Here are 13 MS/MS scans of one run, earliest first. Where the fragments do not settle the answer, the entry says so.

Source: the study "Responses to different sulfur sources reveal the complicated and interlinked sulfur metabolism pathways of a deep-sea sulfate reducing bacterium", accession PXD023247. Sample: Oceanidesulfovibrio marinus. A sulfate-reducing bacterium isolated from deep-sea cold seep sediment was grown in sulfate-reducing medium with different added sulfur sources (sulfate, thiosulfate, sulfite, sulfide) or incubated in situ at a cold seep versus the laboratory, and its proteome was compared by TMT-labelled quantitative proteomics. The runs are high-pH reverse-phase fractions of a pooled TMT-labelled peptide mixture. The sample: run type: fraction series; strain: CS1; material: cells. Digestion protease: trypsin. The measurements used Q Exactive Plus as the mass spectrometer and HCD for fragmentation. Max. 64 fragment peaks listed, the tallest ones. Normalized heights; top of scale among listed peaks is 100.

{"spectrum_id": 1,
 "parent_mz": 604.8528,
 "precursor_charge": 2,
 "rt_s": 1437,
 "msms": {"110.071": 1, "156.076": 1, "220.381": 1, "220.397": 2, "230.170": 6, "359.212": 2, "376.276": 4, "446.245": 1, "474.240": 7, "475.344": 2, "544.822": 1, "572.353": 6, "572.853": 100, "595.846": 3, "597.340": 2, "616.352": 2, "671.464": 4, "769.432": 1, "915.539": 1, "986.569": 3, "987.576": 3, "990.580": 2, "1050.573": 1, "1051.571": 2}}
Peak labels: 230.170 whole tag, 376.276 y1, 446.245 a4, 474.240 b4, 475.344 y2, 572.853 precursor-CH4SO^2, 595.846 precursor-H2O^2, 671.464 y4-CH4SO, 769.432 b7-CH4SO
Peptide matches: {"QTMIM[+15.9949]IVK[+229.1629]": 0.50}

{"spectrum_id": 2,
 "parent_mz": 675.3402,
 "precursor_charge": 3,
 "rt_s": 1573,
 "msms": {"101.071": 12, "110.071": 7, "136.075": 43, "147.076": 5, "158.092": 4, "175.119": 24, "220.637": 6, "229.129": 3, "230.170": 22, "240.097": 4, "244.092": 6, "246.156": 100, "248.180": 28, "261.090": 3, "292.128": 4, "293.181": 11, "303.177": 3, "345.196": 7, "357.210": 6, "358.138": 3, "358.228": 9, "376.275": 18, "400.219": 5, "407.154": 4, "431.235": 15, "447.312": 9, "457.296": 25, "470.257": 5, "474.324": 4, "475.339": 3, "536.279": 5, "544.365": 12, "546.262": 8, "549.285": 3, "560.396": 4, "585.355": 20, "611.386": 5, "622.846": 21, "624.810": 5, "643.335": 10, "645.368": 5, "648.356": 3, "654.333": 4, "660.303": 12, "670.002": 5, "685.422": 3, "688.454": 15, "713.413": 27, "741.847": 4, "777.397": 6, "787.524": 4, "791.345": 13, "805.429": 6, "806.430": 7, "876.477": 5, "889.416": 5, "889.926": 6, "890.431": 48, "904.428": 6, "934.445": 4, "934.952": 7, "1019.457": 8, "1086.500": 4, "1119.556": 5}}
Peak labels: 101.071 imm(Q), 136.075 imm(Y), 158.092 y1-NH3, 175.119 y1, 230.170 whole tag, 303.177 y2, 358.228 b2, 407.154 internal YQD, 431.235 y3, 457.296 b3, 546.262 y4, 585.355 b4, 660.303 y5, 685.422 a5, 713.413 b5, 791.345 y6, 876.477 b6, 904.428 y7, 1019.457 y8, 1119.556 b8
Peptide matches: {"[+229.1629]-GAVQQYQDIMNN[+0.9840]QQR with an M+1 precursor": 0.90}

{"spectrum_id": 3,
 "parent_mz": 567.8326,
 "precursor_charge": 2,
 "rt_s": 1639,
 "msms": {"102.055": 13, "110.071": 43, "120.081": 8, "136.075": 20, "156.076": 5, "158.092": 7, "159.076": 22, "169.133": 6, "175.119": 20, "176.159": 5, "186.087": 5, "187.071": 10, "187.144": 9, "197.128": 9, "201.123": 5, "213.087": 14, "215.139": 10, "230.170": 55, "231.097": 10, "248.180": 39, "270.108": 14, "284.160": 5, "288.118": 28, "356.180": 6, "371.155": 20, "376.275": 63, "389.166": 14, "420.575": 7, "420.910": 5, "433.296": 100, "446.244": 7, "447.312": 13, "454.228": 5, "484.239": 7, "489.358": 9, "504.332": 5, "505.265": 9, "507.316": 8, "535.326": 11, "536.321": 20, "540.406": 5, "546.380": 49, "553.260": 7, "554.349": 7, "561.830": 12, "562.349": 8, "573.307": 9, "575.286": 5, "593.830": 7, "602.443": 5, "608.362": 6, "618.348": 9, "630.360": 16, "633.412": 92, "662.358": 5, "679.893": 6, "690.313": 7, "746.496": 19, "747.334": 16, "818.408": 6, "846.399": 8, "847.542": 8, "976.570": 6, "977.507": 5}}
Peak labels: 102.055 imm(E), 159.076 b2, 187.071 internal GE, 187.144 internal TL-CO, 197.128 internal TL-H2O, 201.123 internal LS, 213.087 internal ET-H2O, 215.139 internal TL, 230.170 whole tag, 231.097 internal ET, 270.108 b3-H2O, 288.118 b3, 371.155 b4-H2O, 376.275 y1, 389.166 b4, 433.296 y2, 484.239 b5-H2O, 546.380 y3, 633.412 y4, 746.496 y5, 847.542 y6
Peptide matches: {"TGETLSLGK[+229.1629]": 0.99}
Protein: FprA family A-type flavoprotein (DQK91_13865, A0A6P1ZEH7); Taxon: Oceanidesulfovibrio marinus

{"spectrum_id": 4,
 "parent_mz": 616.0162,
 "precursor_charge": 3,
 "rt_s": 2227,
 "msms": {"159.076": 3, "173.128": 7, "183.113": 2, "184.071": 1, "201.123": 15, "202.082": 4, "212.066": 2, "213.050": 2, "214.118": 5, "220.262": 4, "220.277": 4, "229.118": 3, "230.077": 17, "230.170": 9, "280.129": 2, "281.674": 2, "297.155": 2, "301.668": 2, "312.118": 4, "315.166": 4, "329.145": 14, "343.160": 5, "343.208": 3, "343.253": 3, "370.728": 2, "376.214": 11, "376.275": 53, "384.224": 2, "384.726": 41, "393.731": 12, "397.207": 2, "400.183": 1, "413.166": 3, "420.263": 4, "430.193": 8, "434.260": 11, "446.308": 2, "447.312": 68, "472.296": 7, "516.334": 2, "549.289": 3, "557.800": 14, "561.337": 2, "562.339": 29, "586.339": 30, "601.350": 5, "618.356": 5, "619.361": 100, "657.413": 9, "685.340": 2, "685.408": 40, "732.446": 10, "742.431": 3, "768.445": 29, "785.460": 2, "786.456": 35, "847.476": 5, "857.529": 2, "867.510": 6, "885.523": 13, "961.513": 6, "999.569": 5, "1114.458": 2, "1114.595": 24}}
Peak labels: 173.128 internal VT-CO, 183.113 internal VT-H2O, 201.123 internal VT, 202.082 internal ND-CO, 214.118 internal NV, 229.118 internal DL, 230.077 internal ND, 230.170 whole tag, 281.674 y3^2, 297.155 internal NVT-H2O, 301.668 y4-NH3^2, 315.166 internal NVT, 329.145 internal VND, 343.160 internal ENV, 343.253 b1, 376.275 y1, 400.183 internal NDLG, 430.193 internal TVND, 447.312 y2, 472.296 b2, 562.339 y3, 586.339 b3, 601.350 y4-H2O, 619.361 y4, 657.413 a4, 685.408 b4, 732.446 y5, 768.445 b5-H2O, 786.456 b5, 847.476 y6, 857.529 a6, 867.510 b6-H2O, 885.523 b6, 961.513 y7, 999.569 b7, 1114.595 b8
Peptide matches: {"[+229.1629]-LENVTVNDLGN[+0.9840]AK[+229.1629]": 0.99}
Protein: Chaperonin GroEL (groL, A0A6P1ZMB9); Taxon: Oceanidesulfovibrio marinus

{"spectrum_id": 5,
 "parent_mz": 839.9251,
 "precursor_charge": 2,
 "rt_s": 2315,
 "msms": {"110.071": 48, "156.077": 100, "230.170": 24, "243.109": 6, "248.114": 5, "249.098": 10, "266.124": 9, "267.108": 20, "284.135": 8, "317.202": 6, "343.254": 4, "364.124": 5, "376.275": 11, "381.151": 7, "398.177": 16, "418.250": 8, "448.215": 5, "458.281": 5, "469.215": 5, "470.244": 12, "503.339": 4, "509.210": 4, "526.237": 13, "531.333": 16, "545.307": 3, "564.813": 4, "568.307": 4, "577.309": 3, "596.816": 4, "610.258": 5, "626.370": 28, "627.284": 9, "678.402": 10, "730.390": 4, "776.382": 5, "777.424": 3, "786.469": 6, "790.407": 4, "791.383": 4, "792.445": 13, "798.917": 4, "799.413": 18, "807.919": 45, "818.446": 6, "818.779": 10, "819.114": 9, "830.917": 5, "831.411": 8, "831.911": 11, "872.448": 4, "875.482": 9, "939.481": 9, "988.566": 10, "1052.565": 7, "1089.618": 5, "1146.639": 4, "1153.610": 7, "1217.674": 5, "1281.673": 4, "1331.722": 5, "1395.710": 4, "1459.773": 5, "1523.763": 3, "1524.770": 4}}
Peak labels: 110.071 imm(H), 156.077 y1, 230.170 whole tag, 243.109 internal NQ, 266.124 y2-H2O, 267.108 y2-NH3, 284.135 y2, 317.202 b1, 381.151 y3-NH3, 398.177 y3, 418.250 b2, 469.215 y4, 503.339 a3, 509.210 y5-NH3, 526.237 y5, 531.333 b3, 610.258 y6-NH3, 627.284 y6, 678.402 b4, 792.445 b5, 807.919 precursor-CH4SO^2, 830.917 precursor-H2O^2, 831.411 precursor-NH3^2, 831.911 precursor-NH3^2 M+1, 875.482 b6-CH4SO, 939.481 b6, 988.566 b7-CH4SO, 1052.565 b7, 1089.618 b8-CH4SO, 1146.639 b9-CH4SO, 1153.610 b8, 1217.674 b10-CH4SO, 1281.673 b10, 1331.722 b11-CH4SO, 1395.710 b11, 1459.773 b12-CH4SO, 1523.763 b12, 1524.770 b12 M+1
Peptide matches: {"[+229.1629]-STIFNM[+15.9949]LTGANQH": 0.99}
Protein: Ferrous iron transport protein B (feoB, A0ABX6NLI3); Taxon: Oceanidesulfovibrio marinus

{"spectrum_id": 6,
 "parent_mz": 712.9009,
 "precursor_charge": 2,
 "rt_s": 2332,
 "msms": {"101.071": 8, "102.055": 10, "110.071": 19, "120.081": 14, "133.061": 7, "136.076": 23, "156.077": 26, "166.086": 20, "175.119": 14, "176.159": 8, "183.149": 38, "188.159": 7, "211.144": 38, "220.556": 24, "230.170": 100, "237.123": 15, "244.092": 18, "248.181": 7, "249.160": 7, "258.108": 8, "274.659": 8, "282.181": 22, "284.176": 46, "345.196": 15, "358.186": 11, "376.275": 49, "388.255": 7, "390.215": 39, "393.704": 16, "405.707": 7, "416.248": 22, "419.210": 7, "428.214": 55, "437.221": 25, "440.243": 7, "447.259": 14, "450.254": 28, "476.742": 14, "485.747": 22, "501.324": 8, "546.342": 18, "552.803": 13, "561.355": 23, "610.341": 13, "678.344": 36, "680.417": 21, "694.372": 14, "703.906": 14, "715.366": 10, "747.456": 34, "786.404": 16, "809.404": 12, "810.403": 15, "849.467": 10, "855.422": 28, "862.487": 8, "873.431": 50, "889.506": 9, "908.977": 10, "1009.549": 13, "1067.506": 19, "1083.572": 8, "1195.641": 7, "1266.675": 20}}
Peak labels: 101.071 imm(Q), 120.081 imm(F), 230.170 whole tag, 376.275 y1, 388.255 a1, 416.248 b1, 561.355 y3, 678.344 b3, 747.456 y5, 862.487 y6, 1009.549 y7
Peptide matches: {"[+229.1629]-WFN[+0.9840]SVGQK[+229.1629]": 0.99}
Protein: Alcohol dehydrogenase (DQK91_04400, A0A6P1ZLB7); Taxon: Oceanidesulfovibrio marinus

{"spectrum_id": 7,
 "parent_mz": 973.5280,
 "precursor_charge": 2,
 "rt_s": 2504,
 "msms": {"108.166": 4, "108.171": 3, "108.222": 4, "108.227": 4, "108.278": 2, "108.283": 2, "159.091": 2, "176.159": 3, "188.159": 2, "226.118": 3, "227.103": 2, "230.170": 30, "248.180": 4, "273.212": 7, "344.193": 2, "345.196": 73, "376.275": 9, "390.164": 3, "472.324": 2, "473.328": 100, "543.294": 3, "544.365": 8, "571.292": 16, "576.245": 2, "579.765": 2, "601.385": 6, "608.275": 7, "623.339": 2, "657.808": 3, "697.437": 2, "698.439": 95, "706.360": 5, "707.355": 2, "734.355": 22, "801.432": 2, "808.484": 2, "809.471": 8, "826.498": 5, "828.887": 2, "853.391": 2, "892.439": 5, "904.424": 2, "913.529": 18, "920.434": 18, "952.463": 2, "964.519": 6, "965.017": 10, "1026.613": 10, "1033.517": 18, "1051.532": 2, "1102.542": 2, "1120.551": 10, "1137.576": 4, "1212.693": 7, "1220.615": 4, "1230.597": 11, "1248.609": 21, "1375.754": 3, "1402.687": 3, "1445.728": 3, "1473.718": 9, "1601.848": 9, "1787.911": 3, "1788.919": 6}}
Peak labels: 159.091 imm(W), 226.118 internal QP, 227.103 internal PE, 230.170 whole tag, 345.196 b1, 376.275 y1, 390.164 internal PEY, 473.328 y2, 543.294 a3, 544.365 y3, 571.292 b3, 576.245 internal PEYW, 601.385 y4, 698.439 y5, 706.360 a4, 734.355 b4, 801.432 y12^2, 809.471 y6-NH3, 826.498 y6, 892.439 a5, 913.529 y7, 920.434 b5, 964.519 precursor-H2O^2, 965.017 precursor-NH3^2, 1026.613 y8, 1033.517 b6, 1102.542 b7-H2O, 1120.551 b7, 1212.693 y9, 1220.615 a8, 1230.597 b8-H2O, 1248.609 b8, 1375.754 y10, 1402.687 b10, 1445.728 a11, 1473.718 b11, 1601.848 y12
Peptide matches: {"[+229.1629]-DPEYWLSQPGAPK[+229.1629]": 0.99}

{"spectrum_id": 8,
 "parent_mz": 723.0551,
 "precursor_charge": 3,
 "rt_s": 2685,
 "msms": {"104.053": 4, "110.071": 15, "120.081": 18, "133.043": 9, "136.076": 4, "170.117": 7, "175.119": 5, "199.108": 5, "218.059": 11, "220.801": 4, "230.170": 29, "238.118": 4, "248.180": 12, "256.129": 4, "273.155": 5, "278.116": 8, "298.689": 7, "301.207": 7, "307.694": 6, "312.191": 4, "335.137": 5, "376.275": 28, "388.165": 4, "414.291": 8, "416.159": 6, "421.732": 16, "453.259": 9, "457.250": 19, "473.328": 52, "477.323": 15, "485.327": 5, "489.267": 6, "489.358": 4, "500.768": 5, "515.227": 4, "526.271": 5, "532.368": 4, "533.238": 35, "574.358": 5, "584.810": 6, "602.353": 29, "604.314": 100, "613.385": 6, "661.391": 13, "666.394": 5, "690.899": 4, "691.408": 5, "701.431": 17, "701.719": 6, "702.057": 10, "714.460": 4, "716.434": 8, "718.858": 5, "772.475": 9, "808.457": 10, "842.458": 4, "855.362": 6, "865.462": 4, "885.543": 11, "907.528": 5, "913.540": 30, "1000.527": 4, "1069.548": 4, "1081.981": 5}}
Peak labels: 104.053 imm(M), 120.081 imm(F), 133.043 imm(C(cam)), 230.170 whole tag, 301.207 b1, 376.275 y1, 414.291 b2, 473.328 y2, 485.327 b3, 613.385 b4, 661.391 y4, 808.457 y5, 842.458 b6, 907.528 y6, 1000.527 b8
Peptide matches: {"[+229.1629]-AIAQNDASC[+57.0215]VVFGMPK[+229.1629] with an M+1 precursor": 0.99}
Protein: Protein-glutamate methylesterase/protein-glutamine glutaminase (cheB, A0A6P1ZIT9); Taxon: Oceanidesulfovibrio marinus

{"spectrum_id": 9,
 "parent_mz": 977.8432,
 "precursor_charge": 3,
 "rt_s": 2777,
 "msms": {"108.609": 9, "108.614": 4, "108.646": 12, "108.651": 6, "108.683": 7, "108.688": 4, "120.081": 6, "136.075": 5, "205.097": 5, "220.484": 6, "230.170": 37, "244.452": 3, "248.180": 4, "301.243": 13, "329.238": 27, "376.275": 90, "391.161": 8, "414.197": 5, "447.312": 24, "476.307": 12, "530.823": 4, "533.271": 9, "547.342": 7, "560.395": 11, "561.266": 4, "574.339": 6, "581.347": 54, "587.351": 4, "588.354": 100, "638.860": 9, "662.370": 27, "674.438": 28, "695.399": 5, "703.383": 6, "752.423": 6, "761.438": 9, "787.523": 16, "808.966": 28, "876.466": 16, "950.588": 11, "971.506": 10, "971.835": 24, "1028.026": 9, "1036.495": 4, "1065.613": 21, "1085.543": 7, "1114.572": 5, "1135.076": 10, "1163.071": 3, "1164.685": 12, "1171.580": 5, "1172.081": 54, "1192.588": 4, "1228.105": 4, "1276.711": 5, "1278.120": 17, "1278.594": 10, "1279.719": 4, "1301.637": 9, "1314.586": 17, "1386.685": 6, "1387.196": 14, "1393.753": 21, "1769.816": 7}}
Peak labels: 120.081 imm(F), 136.075 imm(Y), 230.170 whole tag, 301.243 a1, 329.238 b1, 376.275 y1, 476.307 b2, 530.823 y5^2, 547.342 b3, 574.339 internal DTK[+229.1629], 581.347 y6^2, 588.354 y3, 638.860 y7^2, 662.370 b4, 695.399 y8^2, 703.383 y4, 752.423 y9^2, 761.438 b5, 808.966 y10^2, 876.466 b6, 971.506 precursor-H2O^3, 971.835 precursor-NH3^3, 1028.026 y13^2, 1036.495 b7, 1085.543 y14^2, 1114.572 b15^2, 1135.076 y15^2, 1163.071 b16-H2O^2, 1172.081 b16^2, 1192.588 y16^2, 1228.105 y17^2, 1276.711 y7, 1278.120 b18^2, 1301.637 y18^2, 1314.586 b9, 1769.816 b13
Peptide matches: {"[+229.1629]-VFADVDC[+57.0215]YDLNIDTK[+229.1629]DPDK[+229.1629] with an M+1 precursor": 0.99}

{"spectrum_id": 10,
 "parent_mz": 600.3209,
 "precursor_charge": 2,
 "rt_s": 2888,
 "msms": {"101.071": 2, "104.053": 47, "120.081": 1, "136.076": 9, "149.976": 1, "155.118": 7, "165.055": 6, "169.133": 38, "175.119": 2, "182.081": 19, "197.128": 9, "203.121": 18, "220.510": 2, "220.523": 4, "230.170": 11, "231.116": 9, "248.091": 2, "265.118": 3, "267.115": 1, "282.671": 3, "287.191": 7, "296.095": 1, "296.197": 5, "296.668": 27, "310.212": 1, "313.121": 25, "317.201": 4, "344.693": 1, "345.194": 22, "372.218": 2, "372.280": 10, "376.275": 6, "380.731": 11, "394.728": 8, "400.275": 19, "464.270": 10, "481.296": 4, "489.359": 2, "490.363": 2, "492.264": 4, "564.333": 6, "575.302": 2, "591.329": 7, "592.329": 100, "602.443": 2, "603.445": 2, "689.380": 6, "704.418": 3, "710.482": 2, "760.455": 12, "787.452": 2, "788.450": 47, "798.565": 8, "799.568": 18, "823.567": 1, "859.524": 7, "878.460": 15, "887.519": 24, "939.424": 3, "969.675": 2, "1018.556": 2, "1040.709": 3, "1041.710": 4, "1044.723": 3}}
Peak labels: 101.071 imm(Q), 104.053 imm(M), 120.081 imm(F), 136.076 imm(Y), 169.133 internal PV-CO, 182.081 y1, 197.128 internal PV, 203.121 internal VM-CO, 230.170 whole tag, 231.116 internal VM, 296.197 internal PVV, 313.121 y2, 317.201 b1, 464.270 b2, 564.333 a3, 575.302 b3-NH3, 592.329 b3, 689.380 b4, 760.455 a5, 788.450 b5, 859.524 a6, 887.519 b6, 1018.556 b7
Peptide matches: {"[+229.1629]-SFQPVVMY": 0.99}
Protein: Tripartite tricarboxylate transporter substrate binding protein (DQK91_02585, A0A6P1ZQS4); Taxon: Oceanidesulfovibrio marinus

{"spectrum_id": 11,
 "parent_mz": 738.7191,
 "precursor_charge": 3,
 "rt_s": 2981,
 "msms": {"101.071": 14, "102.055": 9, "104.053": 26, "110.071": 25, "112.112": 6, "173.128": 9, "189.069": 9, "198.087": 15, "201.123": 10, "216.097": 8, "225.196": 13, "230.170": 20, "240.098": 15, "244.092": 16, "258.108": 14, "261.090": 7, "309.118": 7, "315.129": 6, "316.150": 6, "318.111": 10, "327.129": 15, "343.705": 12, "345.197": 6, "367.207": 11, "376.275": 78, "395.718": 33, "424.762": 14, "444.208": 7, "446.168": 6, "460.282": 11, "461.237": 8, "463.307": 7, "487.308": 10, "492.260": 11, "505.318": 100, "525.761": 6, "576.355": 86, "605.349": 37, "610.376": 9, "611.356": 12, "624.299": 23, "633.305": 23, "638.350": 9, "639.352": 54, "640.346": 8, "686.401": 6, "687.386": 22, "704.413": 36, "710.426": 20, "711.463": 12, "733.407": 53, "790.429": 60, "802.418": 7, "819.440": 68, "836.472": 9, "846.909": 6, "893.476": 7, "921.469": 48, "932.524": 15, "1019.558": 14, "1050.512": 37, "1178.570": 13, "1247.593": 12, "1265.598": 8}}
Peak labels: 101.071 imm(Q), 102.055 imm(E), 104.053 imm(M), 173.128 internal SL-CO, 198.087 internal QS-H2O, 201.123 internal SL, 216.097 internal QS, 230.170 whole tag, 240.098 internal EQ-H2O, 244.092 internal DQ, 258.108 internal EQ, 315.129 internal DQA, 316.150 internal SLD, 343.705 y4-H2O^2, 345.197 b1, 376.275 y1, 444.208 internal QSLD, 487.308 y2-H2O, 492.260 b2, 505.318 y2, 576.355 y3, 605.349 b3, 686.401 y4-H2O, 687.386 y4-NH3, 704.413 y4, 733.407 b4, 790.429 b5, 802.418 y5-NH3, 819.440 y5, 932.524 y6, 1019.558 y7
Peptide matches: {"[+229.1629]-DFLQGM[+15.9949]EQSLDQAEK[+229.1629] with an M+1 precursor": 0.90}
Protein: Uncharacterized protein (DQK91_14095, A0A6P1ZE46); Taxon: Oceanidesulfovibrio marinus

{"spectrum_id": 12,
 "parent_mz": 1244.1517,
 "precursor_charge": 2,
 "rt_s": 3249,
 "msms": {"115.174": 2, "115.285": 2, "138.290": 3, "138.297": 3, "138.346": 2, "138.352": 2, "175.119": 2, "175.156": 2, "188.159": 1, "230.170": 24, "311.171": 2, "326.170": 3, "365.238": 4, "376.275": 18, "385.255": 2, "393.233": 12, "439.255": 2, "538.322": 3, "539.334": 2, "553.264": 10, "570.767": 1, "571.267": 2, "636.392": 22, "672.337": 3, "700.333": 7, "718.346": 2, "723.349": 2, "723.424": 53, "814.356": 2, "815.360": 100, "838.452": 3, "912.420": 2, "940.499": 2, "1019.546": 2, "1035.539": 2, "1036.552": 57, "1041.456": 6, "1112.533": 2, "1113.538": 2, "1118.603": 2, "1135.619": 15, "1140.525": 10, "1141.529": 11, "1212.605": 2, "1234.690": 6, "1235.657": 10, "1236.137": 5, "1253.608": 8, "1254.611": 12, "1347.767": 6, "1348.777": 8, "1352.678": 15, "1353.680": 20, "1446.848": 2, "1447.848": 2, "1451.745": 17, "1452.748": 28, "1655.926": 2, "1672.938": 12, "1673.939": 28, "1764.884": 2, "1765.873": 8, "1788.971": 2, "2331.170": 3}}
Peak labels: 230.170 whole tag, 326.170 internal PEV, 365.238 a1, 376.275 y1, 393.233 b1, 439.255 internal PEVL, 538.322 internal PEVLV, 539.334 y2, 553.264 b2, 636.392 y3, 672.337 a3, 700.333 b3, 723.424 y4, 815.360 b4, 838.452 y5, 912.420 b5, 1036.552 y7, 1041.456 b6, 1112.533 a7, 1113.538 a7 M+1, 1118.603 y8-NH3, 1135.619 y8, 1140.525 b7, 1141.529 b7 M+1, 1234.690 y9, 1253.608 b8, 1254.611 b8 M+1, 1347.767 y10, 1348.777 y10 M+1, 1352.678 b9, 1353.680 b9 M+1, 1446.848 y11, 1447.848 y11 M+1, 1451.745 b10, 1452.748 b10 M+1, 1672.938 y13, 1764.884 b13
Peptide matches: {"[+229.1629]-YC[+57.0215]FDPEVLVVPTDSPYK[+229.1629]": 0.99}
Protein: Tripartite tricarboxylate transporter substrate binding protein (DQK91_02585, A0A6P1ZQS4); Taxon: Oceanidesulfovibrio marinus

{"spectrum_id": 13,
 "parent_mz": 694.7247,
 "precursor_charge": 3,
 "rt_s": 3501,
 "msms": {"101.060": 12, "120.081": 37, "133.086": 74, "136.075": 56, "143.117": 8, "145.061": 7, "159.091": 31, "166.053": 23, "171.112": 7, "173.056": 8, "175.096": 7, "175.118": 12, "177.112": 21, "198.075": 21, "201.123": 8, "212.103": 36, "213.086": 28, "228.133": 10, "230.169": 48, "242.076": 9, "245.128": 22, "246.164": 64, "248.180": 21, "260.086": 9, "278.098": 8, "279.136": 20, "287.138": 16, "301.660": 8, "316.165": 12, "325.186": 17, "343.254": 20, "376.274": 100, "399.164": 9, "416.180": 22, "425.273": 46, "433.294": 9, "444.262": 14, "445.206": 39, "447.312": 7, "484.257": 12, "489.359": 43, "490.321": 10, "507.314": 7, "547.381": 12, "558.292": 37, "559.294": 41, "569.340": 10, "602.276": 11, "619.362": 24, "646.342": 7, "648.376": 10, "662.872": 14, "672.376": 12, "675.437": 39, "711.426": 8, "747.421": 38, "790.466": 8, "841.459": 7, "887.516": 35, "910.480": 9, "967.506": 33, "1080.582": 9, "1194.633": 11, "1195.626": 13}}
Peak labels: 120.081 imm(F), 136.075 imm(Y), 159.091 imm(W), 230.169 whole tag, 325.186 internal LNP, 343.254 b1, 376.274 y1, 399.164 internal PDW, 444.262 y5^2, 489.359 y2, 490.321 b2, 619.362 b3, 675.437 y3, 747.421 b4, 790.466 y4, 887.516 y5, 910.480 b5, 967.506 b6, 1080.582 b7, 1194.633 b8
Peptide matches: {"[+229.1629]-LFEQYGLNPDWLK[+229.1629] with an M+1 precursor": 0.99}
Protein: Helix-turn-helix transcriptional regulator (DQK91_01655, A0A6P1ZLK0); Taxon: Oceanidesulfovibrio marinus